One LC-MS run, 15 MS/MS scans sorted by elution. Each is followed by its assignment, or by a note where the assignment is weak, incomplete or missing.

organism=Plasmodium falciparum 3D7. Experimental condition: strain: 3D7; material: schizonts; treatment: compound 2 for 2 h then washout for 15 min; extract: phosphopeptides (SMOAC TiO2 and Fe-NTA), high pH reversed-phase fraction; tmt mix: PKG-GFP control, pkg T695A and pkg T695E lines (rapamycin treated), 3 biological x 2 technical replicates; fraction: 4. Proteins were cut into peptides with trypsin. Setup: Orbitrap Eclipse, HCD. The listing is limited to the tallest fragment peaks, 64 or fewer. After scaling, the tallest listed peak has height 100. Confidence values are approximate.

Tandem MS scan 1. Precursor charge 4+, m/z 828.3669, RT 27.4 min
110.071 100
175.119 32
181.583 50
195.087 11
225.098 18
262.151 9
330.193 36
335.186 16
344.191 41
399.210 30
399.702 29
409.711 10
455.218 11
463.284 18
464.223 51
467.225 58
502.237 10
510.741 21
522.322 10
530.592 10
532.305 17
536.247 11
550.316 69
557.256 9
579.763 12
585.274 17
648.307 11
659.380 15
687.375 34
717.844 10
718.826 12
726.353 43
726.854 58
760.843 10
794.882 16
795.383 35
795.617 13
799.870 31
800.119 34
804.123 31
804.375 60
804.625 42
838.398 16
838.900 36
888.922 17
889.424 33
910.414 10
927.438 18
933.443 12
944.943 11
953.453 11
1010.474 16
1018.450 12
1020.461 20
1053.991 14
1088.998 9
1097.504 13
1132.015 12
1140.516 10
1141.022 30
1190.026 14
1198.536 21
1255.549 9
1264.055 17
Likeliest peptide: [+304.2071]-GTSHMDSSSNQTSHGVIS[+79.9663]ADEGRGEHSR
Chance of being right: 0.99
Precursor neutral mass: 3309.438 Da; Order not fixed by the main ion series: G1-T2, S8-Q11, T12-S18, A19-D20, G22-R23, G24-E25
Peak assignments: 175.119 y1, 262.151 y2, 399.210 y3, 585.274 y5, 399.702 y7^2, 927.438 y8, 464.223 y8^2, 557.256 y10^2, 463.284 b2, 550.316 b3, 687.375 b4, 344.191 b4^2, 409.711 b5^2, 933.443 b6, 467.225 b6^2, 510.741 b7^2, 718.826 b11^2, 910.414 y8-NH3, 455.218 y8-H2O^2, 648.307 y12-H3PO4^2, 726.353 y14-H3PO4^2, 794.882 y15-H3PO4^2, 838.398 y16-H3PO4^2, 888.922 y17-H3PO4^2, 1140.516 y22-H3PO4^2, 532.305 b3-H2O, 335.186 b4-H2O^2, 522.322 a3, 659.380 a4, 195.087 HG internal, 225.098 SH internal, 110.071 imm H, 726.854 y14-H3PO4^2 iso1, 889.424 y17-H3PO4^2 iso1

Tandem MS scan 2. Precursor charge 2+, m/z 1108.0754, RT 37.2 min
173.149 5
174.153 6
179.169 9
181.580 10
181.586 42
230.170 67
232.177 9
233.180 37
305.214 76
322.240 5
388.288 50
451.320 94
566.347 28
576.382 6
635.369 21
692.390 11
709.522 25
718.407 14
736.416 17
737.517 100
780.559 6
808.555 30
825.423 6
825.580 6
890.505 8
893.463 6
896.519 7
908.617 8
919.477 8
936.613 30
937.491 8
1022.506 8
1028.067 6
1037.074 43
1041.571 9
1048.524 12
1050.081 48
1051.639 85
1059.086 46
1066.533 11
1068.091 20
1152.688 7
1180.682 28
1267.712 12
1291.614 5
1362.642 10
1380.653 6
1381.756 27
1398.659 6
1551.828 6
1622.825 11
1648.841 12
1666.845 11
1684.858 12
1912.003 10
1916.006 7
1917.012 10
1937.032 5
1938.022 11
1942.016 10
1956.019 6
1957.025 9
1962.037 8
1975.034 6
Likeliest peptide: [+304.2071]-K[+304.2071]AQDESNTS[+79.9663]DK[+304.2071]
Chance of being right: 0.95
Precursor neutral mass: 2214.136 Da; Order not fixed by the main ion series: T8-S9
Peak assignments: 451.320 y1, 566.347 y2, 737.517 b1, 808.555 b2, 936.613 b3, 1051.639 b4, 1180.682 b5, 1267.712 b6, 1381.756 b7, 635.369 y3-H3PO4, 736.416 y4-H3PO4, 937.491 y6-H3PO4, 1066.533 y7-H3PO4, 1380.653 y10-H3PO4, 1551.828 b9-H3PO4, 1666.845 b10-H3PO4, 709.522 a1, 780.559 a2, 908.617 a3, 1152.688 a5, 1059.086 p-H3PO4^2, 305.214 whole tag

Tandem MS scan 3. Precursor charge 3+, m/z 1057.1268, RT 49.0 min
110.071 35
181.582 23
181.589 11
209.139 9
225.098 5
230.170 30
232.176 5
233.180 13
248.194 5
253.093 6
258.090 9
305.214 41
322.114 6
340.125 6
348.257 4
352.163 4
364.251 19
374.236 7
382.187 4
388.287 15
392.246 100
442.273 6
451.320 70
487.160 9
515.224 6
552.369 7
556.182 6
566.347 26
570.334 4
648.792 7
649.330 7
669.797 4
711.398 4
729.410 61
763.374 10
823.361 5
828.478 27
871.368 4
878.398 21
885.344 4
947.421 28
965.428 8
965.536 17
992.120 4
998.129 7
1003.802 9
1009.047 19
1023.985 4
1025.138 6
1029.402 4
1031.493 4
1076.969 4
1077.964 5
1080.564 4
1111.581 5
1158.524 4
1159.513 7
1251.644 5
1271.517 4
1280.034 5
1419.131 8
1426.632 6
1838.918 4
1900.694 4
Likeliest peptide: [+304.2071]-SPC[+57.0215]NDSPNHS[+79.9663]FNNM[+15.9949]SDHVYDK[+304.2071]
Chance of being right: 0.45
Could also be: [+304.2071]-SPC[+57.0215]NDS[+79.9663]PNHSFNNM[+15.9949]SDHVYDK[+304.2071], probability 0.35; [+304.2071]-SPC[+57.0215]NDSPNHSFNNM[+15.9949]S[+79.9663]DHVYDK[+304.2071], probability 0.15
Too few site-determining ions to place the modification firmly.
Precursor neutral mass: 3168.359 Da
Peak assignments for the first candidate: 451.320 y1, 566.347 y2, 729.410 y3, 828.478 y4, 965.536 y5, 1080.564 y6, 392.246 b1, 649.330 b3, 763.374 b4, 878.398 b5, 965.428 b6, 711.398 y3-H2O, 947.421 b6-H2O, 1158.524 b8-H2O, 364.251 a1, 225.098 DH-CO internal, 253.093 DH internal, 258.090 PC[+57.0215] internal, 322.114 SDH-H2O internal, 340.125 SDH internal, 352.163 DHV internal, 487.160 PC[+57.0215]ND internal, 515.224 DHVY internal, 110.071 imm H, 305.214 whole tag

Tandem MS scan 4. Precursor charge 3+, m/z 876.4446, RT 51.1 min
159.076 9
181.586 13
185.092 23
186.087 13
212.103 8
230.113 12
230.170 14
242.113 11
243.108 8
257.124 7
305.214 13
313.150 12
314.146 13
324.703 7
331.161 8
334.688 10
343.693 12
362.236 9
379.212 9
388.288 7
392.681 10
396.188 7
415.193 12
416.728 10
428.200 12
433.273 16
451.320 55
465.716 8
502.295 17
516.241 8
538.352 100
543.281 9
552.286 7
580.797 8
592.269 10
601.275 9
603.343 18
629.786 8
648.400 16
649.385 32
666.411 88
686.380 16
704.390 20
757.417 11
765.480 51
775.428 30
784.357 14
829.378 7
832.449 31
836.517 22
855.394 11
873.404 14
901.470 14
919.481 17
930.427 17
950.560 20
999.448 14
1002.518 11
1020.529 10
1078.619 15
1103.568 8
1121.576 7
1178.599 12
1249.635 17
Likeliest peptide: [+304.2071]-GAS[+79.9663]TTAGSTTGATTGANAVQSK[+304.2071]
Chance of being right: 0.95
Precursor neutral mass: 2626.312 Da; Order not fixed by the main ion series: S3-A6, S8-T14, G15-A16
Peak assignments: 451.320 y1, 538.352 y2, 666.411 y3, 765.480 y4, 836.517 y5, 950.560 y6, 1078.619 y8, 362.236 b1, 433.273 b2, 873.404 b6, 930.427 b7, 648.400 y3-H2O, 649.385 y3-NH3, 324.703 y3-H2O^2, 502.295 b3-H3PO4, 603.343 b4-H3PO4, 704.390 b5-H3PO4, 784.357 b5-H2O, 775.428 b6-H3PO4, 855.394 b6-H2O, 832.449 b7-H3PO4, 919.481 b8-H3PO4, 999.448 b8-H2O, 1020.529 b9-H3PO4, 1121.576 b10-H3PO4, 1178.599 b11-H3PO4, 1249.635 b12-H3PO4, 159.076 TG internal, 186.087 AN internal, 212.103 TAG-H2O internal, 230.113 TAG internal, 243.108 GAN internal, 257.124 ANA internal, 314.146 GANA internal, 331.161 TTAG internal, 305.214 whole tag

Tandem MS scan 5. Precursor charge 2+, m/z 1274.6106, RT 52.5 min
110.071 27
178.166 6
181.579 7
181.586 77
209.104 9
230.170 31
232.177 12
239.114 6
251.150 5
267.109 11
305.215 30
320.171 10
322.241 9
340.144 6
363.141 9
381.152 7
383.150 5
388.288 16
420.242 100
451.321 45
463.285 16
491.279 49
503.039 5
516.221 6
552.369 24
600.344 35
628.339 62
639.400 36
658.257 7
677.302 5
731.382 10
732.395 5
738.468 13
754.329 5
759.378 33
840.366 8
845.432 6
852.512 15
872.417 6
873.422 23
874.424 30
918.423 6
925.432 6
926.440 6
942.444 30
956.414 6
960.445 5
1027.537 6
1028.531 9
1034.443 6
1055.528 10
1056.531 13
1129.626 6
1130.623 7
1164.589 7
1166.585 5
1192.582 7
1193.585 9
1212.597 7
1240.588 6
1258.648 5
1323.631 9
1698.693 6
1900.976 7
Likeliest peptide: [+304.2071]-DAHMNS[+79.9663]LHENYNVSTK[+304.2071]
Chance of being right: 0.99
Precursor neutral mass: 2547.207 Da; Order not fixed by the main ion series: S6-E9, N10-Y11
Peak assignments: 451.321 y1, 552.369 y2, 639.400 y3, 738.468 y4, 852.512 y5, 1129.626 y7, 420.242 b1, 491.279 b2, 628.339 b3, 759.378 b4, 873.422 b5, 942.444 b6-H3PO4, 1055.528 b7-H3PO4, 1192.582 b8-H3PO4, 463.285 a2, 600.344 a3, 731.382 a4, 845.432 a5, 209.104 AH internal, 239.114 HE-CO internal, 251.150 LH internal, 267.109 HE internal, 340.144 AHM internal, 363.141 HEN-H2O internal, 381.152 HEN internal, 383.150 HMN internal, 110.071 imm H, 305.215 whole tag, 1056.531 b7-H3PO4 iso1, 1130.623 y7 iso1, 1193.585 b8-H3PO4 iso1

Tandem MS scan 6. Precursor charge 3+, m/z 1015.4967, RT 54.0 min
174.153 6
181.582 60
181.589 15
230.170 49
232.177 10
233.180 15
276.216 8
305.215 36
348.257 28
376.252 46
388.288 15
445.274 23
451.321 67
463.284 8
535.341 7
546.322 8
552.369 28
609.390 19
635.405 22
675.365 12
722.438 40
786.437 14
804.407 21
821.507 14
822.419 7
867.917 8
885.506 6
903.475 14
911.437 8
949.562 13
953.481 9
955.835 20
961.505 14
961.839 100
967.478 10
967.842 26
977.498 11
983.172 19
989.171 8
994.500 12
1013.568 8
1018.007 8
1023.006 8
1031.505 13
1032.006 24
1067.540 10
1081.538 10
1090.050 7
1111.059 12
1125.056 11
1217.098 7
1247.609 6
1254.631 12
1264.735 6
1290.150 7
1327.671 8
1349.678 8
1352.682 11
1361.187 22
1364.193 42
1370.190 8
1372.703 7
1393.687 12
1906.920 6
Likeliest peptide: [+304.2071]-AST[+79.9663]EEVSQERSENSIQVSM[+15.9949]TK[+304.2071]
Chance of being right: 0.85
Could also be: [+304.2071]-AS[+79.9663]TEEVSQERSENSIQVSM[+15.9949]TK[+304.2071], probability 0.10
Too few site-determining ions to place the modification firmly.
Precursor neutral mass: 3043.468 Da; Order not fixed by the main ion series: T3-I15, S18-M19
Peak assignments for the first candidate: 451.321 y1, 552.369 y2, 786.437 y4, 885.506 y5, 1013.568 y6, 376.252 b1, 463.284 b2, 535.341 y2-NH3, 635.405 y3-CH4SO, 722.438 y4-CH4SO, 821.507 y5-CH4SO, 949.562 y6-CH4SO, 445.274 b2-H2O, 546.322 b3-H3PO4, 675.365 b4-H3PO4, 804.407 b5-H3PO4, 903.475 b6-H3PO4, 1247.609 b9-H3PO4, 967.478 b15-H3PO4^2, 1031.505 b16-H3PO4^2, 348.257 a1, 305.215 whole tag, 1032.006 b16-H3PO4^2 iso1

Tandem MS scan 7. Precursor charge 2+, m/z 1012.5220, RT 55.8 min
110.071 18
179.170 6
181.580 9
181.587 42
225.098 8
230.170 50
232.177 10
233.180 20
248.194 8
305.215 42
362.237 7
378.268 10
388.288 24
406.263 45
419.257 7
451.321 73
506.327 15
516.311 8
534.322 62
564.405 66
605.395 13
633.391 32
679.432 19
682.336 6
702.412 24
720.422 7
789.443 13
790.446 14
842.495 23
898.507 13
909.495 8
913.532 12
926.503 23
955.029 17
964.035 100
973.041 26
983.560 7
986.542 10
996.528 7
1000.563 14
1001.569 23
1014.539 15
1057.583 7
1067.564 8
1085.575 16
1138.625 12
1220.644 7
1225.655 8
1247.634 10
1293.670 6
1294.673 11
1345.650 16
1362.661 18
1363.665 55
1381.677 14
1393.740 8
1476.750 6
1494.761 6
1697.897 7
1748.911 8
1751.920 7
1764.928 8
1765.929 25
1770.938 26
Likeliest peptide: [+304.2071]-TQVSS[+79.9663]HSAYDLK[+304.2071]
Chance of being right: 0.90
Could also be: [+304.2071]-TQVS[+79.9663]SHSAYDLK[+304.2071], probability 0.05
Too few site-determining ions to place the modification firmly.
Precursor neutral mass: 2023.029 Da; Order not fixed by the main ion series: S5-H6
Peak assignments for the first candidate: 451.321 y1, 564.405 y2, 679.432 y3, 842.495 y4, 913.532 y5, 1000.563 y6, 406.263 b1, 534.322 b2, 633.391 b3, 720.422 b4, 1293.670 y9-H3PO4, 516.311 b2-H2O, 702.412 b4-H2O, 789.443 b5-H3PO4, 926.503 b6-H3PO4, 1247.634 b9-H3PO4, 1362.661 b10-H3PO4, 378.268 a1, 506.327 a2, 605.395 a3, 225.098 HS internal, 110.071 imm H, 305.215 whole tag

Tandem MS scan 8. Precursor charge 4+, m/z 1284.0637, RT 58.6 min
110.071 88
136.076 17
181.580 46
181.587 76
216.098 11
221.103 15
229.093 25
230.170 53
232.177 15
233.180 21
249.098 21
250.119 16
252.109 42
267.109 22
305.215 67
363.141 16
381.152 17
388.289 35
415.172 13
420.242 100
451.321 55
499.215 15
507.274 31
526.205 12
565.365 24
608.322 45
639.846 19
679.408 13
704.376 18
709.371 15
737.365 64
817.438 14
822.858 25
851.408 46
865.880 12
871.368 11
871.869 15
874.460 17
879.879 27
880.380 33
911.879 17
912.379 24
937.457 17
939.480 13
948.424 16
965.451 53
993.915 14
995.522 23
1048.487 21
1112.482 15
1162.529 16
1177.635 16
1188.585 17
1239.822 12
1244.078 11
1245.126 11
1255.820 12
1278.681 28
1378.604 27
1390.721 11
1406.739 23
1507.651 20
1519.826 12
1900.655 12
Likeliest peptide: [+304.2071]-DSTENNM[+15.9949]NTDEHNYYNNGNIS[+79.9663]SNDLENNIQTNNRNNNK[+304.2071]
Chance of being right: 0.40
Could also be: [+304.2071]-DSTENNM[+15.9949]NTDEHNYYNNGNISS[+79.9663]NDLENNIQTNNRNNNK[+304.2071], probability 0.40; none of these, probability 0.20
Too few site-determining ions to place the modification firmly.
Precursor neutral mass: 5132.226 Da
Peak assignments for the first candidate: 451.321 y1, 565.365 y2, 679.408 y3, 1177.635 y7, 1278.681 y8, 639.846 y8^2, 1406.739 y9, 1519.826 y10, 817.438 y11^2, 874.460 y12^2, 995.522 y14^2, 420.242 b1, 507.274 b2, 608.322 b3, 737.365 b4, 851.408 b5, 965.451 b6, 1112.482 b7, 911.879 b13^2, 948.424 b6-NH3, 1048.487 b7-CH4SO, 1162.529 b8-CH4SO, 1378.604 b10-CH4SO, 1507.651 b11-CH4SO, 709.371 a4, 937.457 a6, 216.098 NT internal, 229.093 NN internal, 249.098 EH-H2O internal, 252.109 HN internal, 267.109 EH internal, 363.141 EHN-H2O internal, 381.152 EHN internal, 415.172 HNY internal, 110.071 imm H, 136.076 imm Y, 305.215 whole tag, 912.379 b13^2 iso1

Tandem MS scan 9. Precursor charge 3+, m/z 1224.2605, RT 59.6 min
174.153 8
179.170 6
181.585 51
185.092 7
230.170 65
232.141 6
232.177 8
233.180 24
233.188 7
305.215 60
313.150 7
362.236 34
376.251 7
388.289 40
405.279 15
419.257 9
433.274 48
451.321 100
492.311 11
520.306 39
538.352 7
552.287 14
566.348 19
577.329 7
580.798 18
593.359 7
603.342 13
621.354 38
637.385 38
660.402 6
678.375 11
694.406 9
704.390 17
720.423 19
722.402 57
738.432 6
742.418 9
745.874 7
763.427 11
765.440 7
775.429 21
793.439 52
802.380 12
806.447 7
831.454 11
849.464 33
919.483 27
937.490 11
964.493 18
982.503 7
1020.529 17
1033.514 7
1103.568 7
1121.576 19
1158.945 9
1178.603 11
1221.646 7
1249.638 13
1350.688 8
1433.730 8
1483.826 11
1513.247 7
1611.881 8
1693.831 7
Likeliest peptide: [+304.2071]-GASTTAGSTT[+79.9663]GATTGANAVQSK[+304.2071]DET[+79.9663]ADK[+304.2071]
Chance of being right: 0.20
Could also be: [+304.2071]-GASTTAGST[+79.9663]TGATTGANAVQSK[+304.2071]DET[+79.9663]ADK[+304.2071], probability 0.20; [+304.2071]-GASTTAGSTT[+79.9663]GATTGANAVQS[+79.9663]K[+304.2071]DETADK[+304.2071], probability 0.15; [+304.2071]-GASTTAGST[+79.9663]TGATTGANAVQS[+79.9663]K[+304.2071]DETADK[+304.2071], probability 0.15; none of these, probability 0.30
Too few site-determining ions to place the modification firmly.
Precursor neutral mass: 3669.760 Da
Peak assignments for the first candidate: 451.321 y1, 566.348 y2, 637.385 y3, 362.236 b1, 433.274 b2, 520.306 b3, 621.354 b4, 722.402 b5, 793.439 b6, 937.490 b8, 720.423 y4-H3PO4, 849.464 y5-H3PO4, 964.493 y6-H3PO4, 1483.826 y8-H3PO4, 742.418 y8-H3PO4^2, 1611.881 y9-H3PO4, 806.447 y9-H3PO4^2, 603.342 b4-H2O, 704.390 b5-H2O, 775.429 b6-H2O, 919.483 b8-H2O, 1020.529 b9-H2O, 1121.576 b10-H3PO4, 1178.603 b11-H3PO4, 1249.638 b12-H3PO4, 1350.688 b13-H3PO4, 1693.831 b17-H3PO4, 405.279 a2, 492.311 a3, 593.359 a4, 694.406 a5, 765.440 a6, 763.427 QSK[+304.2071]D internal, 305.215 whole tag

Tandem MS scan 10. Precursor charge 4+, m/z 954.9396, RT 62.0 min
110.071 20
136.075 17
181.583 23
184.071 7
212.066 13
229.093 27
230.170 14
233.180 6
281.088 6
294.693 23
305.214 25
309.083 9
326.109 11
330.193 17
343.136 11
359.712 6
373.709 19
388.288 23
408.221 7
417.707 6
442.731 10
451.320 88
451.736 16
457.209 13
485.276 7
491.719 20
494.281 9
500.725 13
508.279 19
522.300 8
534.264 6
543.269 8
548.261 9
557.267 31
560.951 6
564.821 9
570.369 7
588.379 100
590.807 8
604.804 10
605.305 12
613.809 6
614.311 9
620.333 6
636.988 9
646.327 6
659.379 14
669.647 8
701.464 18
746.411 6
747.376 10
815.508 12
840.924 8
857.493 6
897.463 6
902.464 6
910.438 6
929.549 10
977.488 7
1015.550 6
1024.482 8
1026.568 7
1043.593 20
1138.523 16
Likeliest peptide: [+304.2071]-RES[+79.9663]SS[+79.9663]SLLYNNNNNNNM[+15.9949]NNINNNIHK[+304.2071]
Chance of being right: 0.70
Could also be: [+304.2071]-RESS[+79.9663]S[+79.9663]SLLYNNNNNNNM[+15.9949]NNINNNIHK[+304.2071], probability 0.10; [+304.2071]-RES[+79.9663]SSS[+79.9663]LLYNNNNNNNM[+15.9949]NNINNNIHK[+304.2071], probability 0.05
Too few site-determining ions to place the modification firmly.
Precursor neutral mass: 3815.729 Da
Peak assignments for the first candidate: 451.320 y1, 588.379 y2, 294.693 y2^2, 701.464 y3, 815.508 y4, 929.549 y5, 1043.593 y6, 522.300 y6^2, 570.369 y2-H2O, 1026.568 y6-NH3, 659.379 b3-H3PO4, 330.193 b3-H3PO4^2, 746.411 b4-H3PO4, 373.709 b4-H3PO4^2, 457.209 b5-H3PO4^2, 500.725 b6-H3PO4^2, 557.267 b7-H3PO4^2, 613.809 b8-H3PO4^2, 229.093 NN internal, 343.136 NNN internal, 110.071 imm H, 136.075 imm Y, 305.214 whole tag

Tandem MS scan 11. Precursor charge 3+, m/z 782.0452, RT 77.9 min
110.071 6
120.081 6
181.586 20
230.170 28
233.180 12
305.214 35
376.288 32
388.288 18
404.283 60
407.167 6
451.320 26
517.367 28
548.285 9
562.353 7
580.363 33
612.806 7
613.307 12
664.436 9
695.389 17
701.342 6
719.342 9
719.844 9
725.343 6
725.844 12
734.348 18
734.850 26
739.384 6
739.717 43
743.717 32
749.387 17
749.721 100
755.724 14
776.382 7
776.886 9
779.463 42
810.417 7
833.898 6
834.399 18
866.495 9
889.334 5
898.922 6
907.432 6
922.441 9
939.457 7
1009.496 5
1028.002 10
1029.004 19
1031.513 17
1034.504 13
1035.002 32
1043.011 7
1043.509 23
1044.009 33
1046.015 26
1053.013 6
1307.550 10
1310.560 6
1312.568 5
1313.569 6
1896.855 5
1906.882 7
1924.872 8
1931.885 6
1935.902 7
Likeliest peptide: [+304.2071]-VLFDSSS[+79.9663]EREDDEK[+304.2071]
Chance of being right: 0.50
Could also be: [+304.2071]-VLFDSS[+79.9663]SEREDDEK[+304.2071], probability 0.45
Too few site-determining ions to place the modification firmly.
Precursor neutral mass: 2343.114 Da
Peak assignments for the first candidate: 451.320 y1, 580.363 y2, 695.389 y3, 810.417 y4, 939.457 y5, 548.285 y6^2, 612.806 y7^2, 404.283 b1, 517.367 b2, 664.436 b3, 779.463 b4, 866.495 b5, 562.353 y2-H2O, 922.441 y5-NH3, 734.348 y10-H3PO4^2, 833.898 b12-H3PO4^2, 376.288 a1, 749.387 p-H3PO4^3, 120.081 imm F, 305.214 whole tag, 734.850 y10-H3PO4^2 iso1

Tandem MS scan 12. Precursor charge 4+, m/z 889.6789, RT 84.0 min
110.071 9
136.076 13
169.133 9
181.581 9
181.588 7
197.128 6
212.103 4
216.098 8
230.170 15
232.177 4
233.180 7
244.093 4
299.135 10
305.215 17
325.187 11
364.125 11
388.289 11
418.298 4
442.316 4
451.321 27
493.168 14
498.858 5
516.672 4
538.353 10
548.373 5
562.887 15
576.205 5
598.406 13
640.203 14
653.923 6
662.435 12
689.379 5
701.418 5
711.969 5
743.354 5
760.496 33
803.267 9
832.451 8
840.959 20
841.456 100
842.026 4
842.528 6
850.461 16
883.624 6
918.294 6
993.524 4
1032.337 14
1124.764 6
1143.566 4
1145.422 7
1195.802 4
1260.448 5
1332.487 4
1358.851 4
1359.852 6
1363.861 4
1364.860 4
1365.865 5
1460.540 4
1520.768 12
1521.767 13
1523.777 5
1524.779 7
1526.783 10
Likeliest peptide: [+42.0106]-S[+79.9663]DHEM[+15.9949]YDNIDAGASQTYPVQAGAIK[+304.2071]K[+304.2071]
Chance of being right: 0.99
Precursor neutral mass: 3554.686 Da; Order not fixed by the main ion series: S1-T16, G22-A23
Peak assignments: 451.321 y1, 883.624 y2, 442.316 y2^2, 498.858 y3^2, 1124.764 y5, 562.887 y5^2, 1195.802 y6, 598.406 y6^2, 662.435 y7^2, 711.969 y8^2, 760.496 y9^2, 842.026 y10^2, 653.923 y7-NH3^2, 364.125 b3-H3PO4, 493.168 b4-H3PO4, 640.203 b5-H3PO4, 803.267 b6-H3PO4, 918.294 b7-H3PO4, 1032.337 b8-H3PO4, 516.672 b8-H3PO4^2, 1145.422 b9-H3PO4, 1260.448 b10-H3PO4, 216.098 GAS internal, 244.093 DAG internal, 325.187 PVQ internal, 110.071 imm H, 136.076 imm Y, 305.215 whole tag, 842.528 y10^2 iso1

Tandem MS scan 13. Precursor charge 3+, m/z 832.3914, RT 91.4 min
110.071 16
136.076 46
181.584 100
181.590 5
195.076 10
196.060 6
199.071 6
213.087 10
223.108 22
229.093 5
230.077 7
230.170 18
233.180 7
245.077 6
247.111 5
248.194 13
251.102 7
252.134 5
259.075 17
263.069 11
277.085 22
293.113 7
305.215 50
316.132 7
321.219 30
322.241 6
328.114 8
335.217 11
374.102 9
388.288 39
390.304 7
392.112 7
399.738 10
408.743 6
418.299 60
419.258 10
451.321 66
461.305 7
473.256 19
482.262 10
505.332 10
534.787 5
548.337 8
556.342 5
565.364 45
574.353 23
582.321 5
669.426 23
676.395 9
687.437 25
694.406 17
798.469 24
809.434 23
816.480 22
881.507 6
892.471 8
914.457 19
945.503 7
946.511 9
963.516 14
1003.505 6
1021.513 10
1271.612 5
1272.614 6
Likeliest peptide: [+304.2071]-ISS[+79.9663]IEM[+15.9949]VSYEM[+15.9949]DENK[+304.2071]
Chance of being right: 0.98
Precursor neutral mass: 2494.152 Da; Order not fixed by the main ion series: S3-E5, M6-M11
Peak assignments: 451.321 y1, 565.364 y2, 694.406 y3, 809.434 y4, 418.299 b1, 505.332 b2, 914.457 b5, 548.337 y2-NH3, 676.395 y3-H2O, 892.471 y5-CH4SO, 1021.513 y6-CH4SO, 1271.612 y8-CH4SO, 574.353 b3-H3PO4, 687.437 b4-H3PO4, 816.480 b5-H3PO4, 963.516 b6-H3PO4, 390.304 a1, 374.102 EM[+15.9949]D-H2O internal, 392.112 EM[+15.9949]D internal, 136.076 imm Y, 305.215 whole tag, 1272.614 y8-CH4SO iso1

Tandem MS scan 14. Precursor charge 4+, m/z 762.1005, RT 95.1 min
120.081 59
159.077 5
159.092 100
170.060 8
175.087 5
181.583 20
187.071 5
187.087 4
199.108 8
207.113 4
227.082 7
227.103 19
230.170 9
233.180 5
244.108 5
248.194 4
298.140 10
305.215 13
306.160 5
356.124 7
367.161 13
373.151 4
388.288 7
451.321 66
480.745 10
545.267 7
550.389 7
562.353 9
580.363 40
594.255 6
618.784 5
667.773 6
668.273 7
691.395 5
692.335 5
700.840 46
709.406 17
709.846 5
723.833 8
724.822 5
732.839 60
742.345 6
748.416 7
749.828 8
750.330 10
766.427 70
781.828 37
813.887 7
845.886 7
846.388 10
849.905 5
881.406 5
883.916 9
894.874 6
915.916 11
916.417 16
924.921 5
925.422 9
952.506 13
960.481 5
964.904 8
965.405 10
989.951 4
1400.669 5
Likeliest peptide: [+304.2071]-S[+79.9663]NSRNDEM[+15.9949]LDPEASFWGEEK[+304.2071]
Chance of being right: 0.55
Could also be: [+304.2071]-SNS[+79.9663]RNDEM[+15.9949]LDPEASFWGEEK[+304.2071], probability 0.45
Too few site-determining ions to place the modification firmly.
Precursor neutral mass: 3044.373 Da
Peak assignments for the first candidate: 451.321 y1, 580.363 y2, 709.406 y3, 766.427 y4, 952.506 y5, 594.255 b7^2, 667.773 b8^2, 781.828 b10^2, 894.874 b12^2, 562.353 y2-H2O, 691.395 y3-H2O, 748.416 y4-H2O, 925.422 b5-H2O, 960.481 b6-H3PO4, 480.745 b6-H3PO4^2, 545.267 b7-H3PO4^2, 618.784 b8-H3PO4^2, 732.839 b10-H3PO4^2, 845.886 b12-H3PO4^2, 881.406 b13-H3PO4^2, 924.921 b14-H3PO4^2, 964.904 b14-H2O^2, 965.405 b14-NH3^2, 159.077 AS internal, 187.071 GE internal, 199.108 PE-CO internal, 227.103 PE internal, 244.108 WG internal, 298.140 PEA internal, 373.151 WGE internal, 120.081 imm F, 159.092 imm W, 305.215 whole tag, 668.273 b8^2 iso1, 846.388 b12-H3PO4^2 iso1

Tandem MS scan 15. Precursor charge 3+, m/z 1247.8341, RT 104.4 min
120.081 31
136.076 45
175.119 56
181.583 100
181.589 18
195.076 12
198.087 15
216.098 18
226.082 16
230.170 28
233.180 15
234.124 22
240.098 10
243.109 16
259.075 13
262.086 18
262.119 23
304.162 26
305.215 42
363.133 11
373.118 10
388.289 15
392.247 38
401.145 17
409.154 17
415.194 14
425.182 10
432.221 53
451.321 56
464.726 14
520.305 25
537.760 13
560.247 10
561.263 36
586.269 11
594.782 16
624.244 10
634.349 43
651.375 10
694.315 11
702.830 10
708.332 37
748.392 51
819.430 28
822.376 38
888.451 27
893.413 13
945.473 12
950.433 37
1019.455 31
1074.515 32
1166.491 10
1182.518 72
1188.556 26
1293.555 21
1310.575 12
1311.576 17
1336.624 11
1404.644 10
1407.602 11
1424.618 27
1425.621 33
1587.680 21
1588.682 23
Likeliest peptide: [+304.2071]-SQNNAS[+79.9663]GENFSQM[+15.9949]NFYNQYS[+79.9663]GANFEQER
Chance of being right: 0.99
Precursor neutral mass: 3740.480 Da; Order not fixed by the main ion series: S6-S20
Peak assignments: 175.119 y1, 304.162 y2, 432.221 y3, 561.263 y4, 708.332 y5, 822.376 y6, 893.413 y7, 950.433 y8, 392.247 b1, 520.305 b2, 634.349 b3, 748.392 b4, 819.430 b5, 415.194 y3-NH3, 1019.455 y9-H3PO4, 1182.518 y10-H3PO4, 1310.575 y11-H3PO4, 1424.618 y12-H3PO4, 1587.680 y13-H3PO4, 888.451 b6-H3PO4, 945.473 b7-H3PO4, 1074.515 b8-H3PO4, 1188.556 b9-H3PO4, 198.087 SQ-H2O internal, 216.098 SQ internal, 234.124 NF-CO internal, 243.109 QN internal, 262.086 M[+15.9949]N internal, 262.119 NF internal, 363.133 SQM[+15.9949] internal, 409.154 M[+15.9949]NF internal, 425.182 NFY internal, 120.081 imm F, 136.076 imm Y, 305.215 whole tag, 1311.576 y11-H3PO4 iso1, 1425.621 y12-H3PO4 iso1, 1588.682 y13-H3PO4 iso1